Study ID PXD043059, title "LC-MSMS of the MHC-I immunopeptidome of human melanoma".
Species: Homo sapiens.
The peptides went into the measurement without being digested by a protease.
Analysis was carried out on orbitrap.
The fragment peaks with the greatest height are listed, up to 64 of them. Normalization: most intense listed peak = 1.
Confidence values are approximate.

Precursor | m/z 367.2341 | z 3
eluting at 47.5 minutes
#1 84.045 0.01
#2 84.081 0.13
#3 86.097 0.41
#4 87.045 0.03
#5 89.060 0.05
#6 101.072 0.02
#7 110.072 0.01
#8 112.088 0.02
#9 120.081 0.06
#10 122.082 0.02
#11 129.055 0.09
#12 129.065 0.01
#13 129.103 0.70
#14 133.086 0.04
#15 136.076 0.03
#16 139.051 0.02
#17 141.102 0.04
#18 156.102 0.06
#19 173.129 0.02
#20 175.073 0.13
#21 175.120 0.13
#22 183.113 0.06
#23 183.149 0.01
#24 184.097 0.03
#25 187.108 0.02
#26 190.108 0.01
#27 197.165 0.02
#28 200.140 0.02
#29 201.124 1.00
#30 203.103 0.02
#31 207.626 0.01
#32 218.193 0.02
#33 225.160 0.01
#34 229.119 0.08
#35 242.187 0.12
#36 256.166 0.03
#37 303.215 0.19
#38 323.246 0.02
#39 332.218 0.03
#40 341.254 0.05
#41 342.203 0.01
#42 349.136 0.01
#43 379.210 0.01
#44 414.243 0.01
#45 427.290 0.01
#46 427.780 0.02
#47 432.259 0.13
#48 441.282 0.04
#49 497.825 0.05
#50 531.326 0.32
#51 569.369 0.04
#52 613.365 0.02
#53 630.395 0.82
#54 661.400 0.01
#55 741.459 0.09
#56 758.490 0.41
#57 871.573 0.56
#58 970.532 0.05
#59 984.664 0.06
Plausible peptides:
#1 DILKVVEKR (secure, 99%)
Theoretical neutral mass: 1098.6761 Da | Mass error: +4.0 ppm | Explained intensity: 72% | Bonds covered: 8 of 8 | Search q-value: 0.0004 | Source protein: Protein PRRC2C (PRRC2C, Q9Y520) | Position in protein: 212-220 | Taxon: Homo sapiens | Neutral mass: 1098.680 Da
What each peak is: 84.05 imm(E-H2O), 84.08 imm(K-NH3), 86.10 imm(L/I), 112.09 imm(R-NH3), 175.12 y1+, 201.12 a2+, 207.63 y3-H2O++, 229.12 b2+, 242.19 internal-LK, 303.22 y2+, 341.25 internal-LKV, 342.20 b3+, 414.24 y3-H2O+, 427.29 y7-H2O++, 427.78 y7-NH3++, 432.26 y3+, 531.33 y4+, 569.37 b5+, 613.37 y5-NH3+, 630.40 y5+, 741.46 y6-NH3+, 758.49 y6+, 871.57 y7+, 984.66 y8+